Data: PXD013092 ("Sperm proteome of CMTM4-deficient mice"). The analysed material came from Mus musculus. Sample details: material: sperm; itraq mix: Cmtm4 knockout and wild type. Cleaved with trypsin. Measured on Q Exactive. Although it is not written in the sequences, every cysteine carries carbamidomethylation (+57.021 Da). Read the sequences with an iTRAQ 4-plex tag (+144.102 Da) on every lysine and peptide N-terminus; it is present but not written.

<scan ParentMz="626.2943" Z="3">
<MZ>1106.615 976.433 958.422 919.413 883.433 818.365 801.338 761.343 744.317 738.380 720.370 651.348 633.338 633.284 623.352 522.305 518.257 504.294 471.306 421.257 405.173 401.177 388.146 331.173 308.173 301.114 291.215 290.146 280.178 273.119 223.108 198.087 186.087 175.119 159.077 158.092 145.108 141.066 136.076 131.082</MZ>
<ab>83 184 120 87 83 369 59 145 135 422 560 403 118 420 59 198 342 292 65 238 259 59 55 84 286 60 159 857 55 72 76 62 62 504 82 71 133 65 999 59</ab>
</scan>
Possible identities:
- YLTESYGTGQDIDDR, 0.99
Molecular formula: C77[13C]3H121N20[15N]O31
Monoisotopic mass: 1875.8608 Da
Mass error: +0.1 ppm
Matched intensity: 94%
Bonds covered: 14 of 14
From protein: Unconventional myosin-VI (Myo6, Q64331)
Location: 167-181
Order not shown by the fragments: none
What each peak is: 175.119: y1; 290.146: y2; 405.173: y3; 518.257: y4; 633.284: y5; 761.343: y6; 818.365: y7; 919.413: y8; 976.433: y9; 308.173: b1; 421.257: b2; 522.305: b3; 651.348: b4; 738.380: b5; 158.092: y1-NH3; 273.119: y2-NH3; 388.146: y3-NH3; 744.317: y6-NH3; 801.338: y7-NH3; 401.177: y7-NH3^2; 958.422: y9-H2O; 504.294: b3-H2O; 633.338: b4-H2O; 720.370: b5-H2O; 883.433: b6-H2O; 280.178: a1; 623.352: a4; 131.082: int GT-CO; 141.066: int GT-H2O; 159.077: int GT; 186.087: int GQ; 301.114: int GQD; 136.076: imm. Y; 145.108: tag ion